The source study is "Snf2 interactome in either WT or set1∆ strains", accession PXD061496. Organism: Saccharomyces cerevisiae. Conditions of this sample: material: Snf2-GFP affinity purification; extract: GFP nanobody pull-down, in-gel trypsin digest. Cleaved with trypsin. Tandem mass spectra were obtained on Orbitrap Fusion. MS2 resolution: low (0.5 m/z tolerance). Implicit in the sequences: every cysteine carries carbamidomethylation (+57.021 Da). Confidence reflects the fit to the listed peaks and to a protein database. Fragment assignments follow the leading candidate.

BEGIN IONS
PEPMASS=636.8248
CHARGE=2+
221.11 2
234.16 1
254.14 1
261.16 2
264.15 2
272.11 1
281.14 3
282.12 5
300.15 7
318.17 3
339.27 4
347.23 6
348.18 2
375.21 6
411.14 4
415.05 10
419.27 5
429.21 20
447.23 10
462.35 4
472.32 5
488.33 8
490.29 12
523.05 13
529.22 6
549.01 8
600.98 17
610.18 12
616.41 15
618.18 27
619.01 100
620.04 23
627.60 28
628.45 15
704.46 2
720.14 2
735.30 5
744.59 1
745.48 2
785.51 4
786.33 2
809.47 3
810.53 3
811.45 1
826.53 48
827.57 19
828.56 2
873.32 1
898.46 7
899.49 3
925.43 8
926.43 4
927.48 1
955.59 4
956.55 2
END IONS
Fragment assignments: 261.16 -> y2, 375.21 -> y3, 488.33 -> y4, 616.41 -> y5, 826.53 -> y7, 955.59 -> y8, 318.17 -> b3, 447.23 -> b4, 785.51 -> b7, 898.46 -> b8, 809.47 -> y7-NH3, 300.15 -> b3-H2O, 429.21 -> b4-H2O, 419.27 -> a4, 786.33 -> b7+i, 827.57 -> y7+i, 899.49 -> b8+i, 956.55 -> y8+i
Sequence: [Formyl]-STTEPIQLNNK
Confidence: low, 45%
Could also be: ST[Formyl]TEPIQLNNK, very low, 15%; S[Formyl]TTEPIQLNNK, very low, 15%; STT[Formyl]EPIQLNNK, very low, 5%
Observed mass: 1271.635 Da